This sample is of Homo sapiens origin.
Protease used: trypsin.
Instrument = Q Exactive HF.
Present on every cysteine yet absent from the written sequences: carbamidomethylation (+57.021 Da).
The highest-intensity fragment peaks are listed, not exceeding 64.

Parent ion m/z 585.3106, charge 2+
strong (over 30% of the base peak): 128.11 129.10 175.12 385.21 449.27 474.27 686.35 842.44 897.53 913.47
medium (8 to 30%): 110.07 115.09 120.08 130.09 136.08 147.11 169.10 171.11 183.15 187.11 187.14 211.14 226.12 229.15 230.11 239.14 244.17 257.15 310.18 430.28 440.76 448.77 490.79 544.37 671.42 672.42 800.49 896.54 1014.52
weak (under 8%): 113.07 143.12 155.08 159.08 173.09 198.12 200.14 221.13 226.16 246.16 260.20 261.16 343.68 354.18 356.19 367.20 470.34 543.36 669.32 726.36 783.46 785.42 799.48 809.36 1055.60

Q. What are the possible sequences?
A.
- [Acetyl]-LTAGVPDTPTR 85%

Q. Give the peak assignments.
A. 128.11 (a1); 155.08 (int. TA-H2O); 173.09 (int. TA); 175.12 (y1); 229.15 (a2); 230.11 (int. TAG); 239.14 (b2-H2O); 257.15 (b2); 310.18 (b3-H2O); 343.68 (y6++); 356.19 (y3-NH3); 367.20 (b4-H2O); 385.21 (b4); 474.27 (y4); 669.32 (y6-NH3); 686.35 (y6); 785.42 (y7); 842.44 (y8); 913.47 (y9); 1014.52 (y10)

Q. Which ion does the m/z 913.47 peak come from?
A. m/z 913.47 represents y9, namely the last 9 residues (AGVPDTPTR), charge 1+.

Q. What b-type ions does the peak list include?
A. b2 and b4.

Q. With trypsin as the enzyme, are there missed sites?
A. Count: 0.